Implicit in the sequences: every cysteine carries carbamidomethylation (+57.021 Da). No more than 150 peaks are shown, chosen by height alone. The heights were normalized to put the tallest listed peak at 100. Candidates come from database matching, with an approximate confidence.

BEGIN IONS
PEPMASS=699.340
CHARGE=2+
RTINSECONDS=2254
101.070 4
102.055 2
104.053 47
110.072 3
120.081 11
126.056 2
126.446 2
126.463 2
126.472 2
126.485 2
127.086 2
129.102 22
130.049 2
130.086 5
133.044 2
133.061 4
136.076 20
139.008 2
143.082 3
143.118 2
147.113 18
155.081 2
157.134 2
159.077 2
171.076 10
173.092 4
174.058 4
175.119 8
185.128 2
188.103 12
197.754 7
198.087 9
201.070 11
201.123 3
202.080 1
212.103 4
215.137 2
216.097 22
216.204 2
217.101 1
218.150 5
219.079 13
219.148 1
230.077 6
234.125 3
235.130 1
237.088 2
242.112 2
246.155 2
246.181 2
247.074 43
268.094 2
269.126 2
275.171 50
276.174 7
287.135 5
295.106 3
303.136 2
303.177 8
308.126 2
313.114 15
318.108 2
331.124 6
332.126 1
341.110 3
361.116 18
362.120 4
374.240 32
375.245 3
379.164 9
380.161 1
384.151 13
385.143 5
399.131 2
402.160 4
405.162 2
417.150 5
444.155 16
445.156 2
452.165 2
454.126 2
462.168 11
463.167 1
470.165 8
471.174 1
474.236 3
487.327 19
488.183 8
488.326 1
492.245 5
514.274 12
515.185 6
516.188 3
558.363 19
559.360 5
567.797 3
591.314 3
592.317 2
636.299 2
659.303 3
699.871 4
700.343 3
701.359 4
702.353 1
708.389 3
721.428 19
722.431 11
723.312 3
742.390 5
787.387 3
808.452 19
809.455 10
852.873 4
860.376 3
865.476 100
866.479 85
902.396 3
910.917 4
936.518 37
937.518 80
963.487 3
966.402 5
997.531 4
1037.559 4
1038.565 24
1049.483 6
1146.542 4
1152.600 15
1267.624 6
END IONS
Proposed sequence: MDNTAGSYALVGAK
ID confidence: 99%
Mods: none; Chemical formula: C59H96N16O21S; Explained intensity: 65%; Protein match: Amidase domain-containing protein (SMACR_00502, A0A8S9A442); Position in protein: 128-141; Protein's organism: Sordaria macrospora; Observed mass: 1396.665 Da; Order not shown by the fragments: M1-D2
Peaks accounted for:
y1: 147.113
y2: 218.150
y3: 275.171
y4: 374.240
y5: 487.327
y6: 558.363
y7: 721.428
y8: 808.452
y9: 865.476
y10: 936.518
y11: 1037.559
b2: 247.074
b3: 361.116
b4: 462.168
y1-H2O: 129.102
y1-NH3: 130.086
y2-NH3: 201.123
y12-NH3^2+: 567.797
b4-H2O: 444.155
b5-H2O: 515.185
a2: 219.079
internal-TA-H2O: 155.081
internal-AL-CO: 157.134
internal-TA: 173.092
internal-AL: 185.128
internal-NT-CO: 188.103
internal-NT-H2O: 198.087
internal-DN-CO: 202.080
internal-NT: 216.097
internal-DN: 230.077
internal-NTA-H2O: 269.126
internal-NTA: 287.135
internal-GSY: 308.126
internal-DNT-H2O: 313.114
internal-DNT: 331.124
internal-AGSY: 379.164
internal-DNTA: 402.160
Imm-M: 104.053
Imm-Y: 136.076
internal-NT M+1: 217.101
y3 M+1: 276.174
internal-DNT M+1: 332.126
b3 M+1: 362.120
y4 M+1: 375.245
b4-H2O M+1: 445.156
b4 M+1: 463.167
y5 M+1: 488.326
b5-H2O M+1: 516.188
y7 M+1: 722.431
y8 M+1: 809.455
y9 M+1: 866.479

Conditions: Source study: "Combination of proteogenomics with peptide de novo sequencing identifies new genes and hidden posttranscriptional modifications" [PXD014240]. Derived from Sordaria macrospora. Experimental condition: strain: R19027 (wild type); genotype: wild type; genome: PRJNA391581; material: mycelium; time: 7 days; medium: BMM liquid medium; method: trypsin digestion, pH 8. Proteins were digested with trypsin.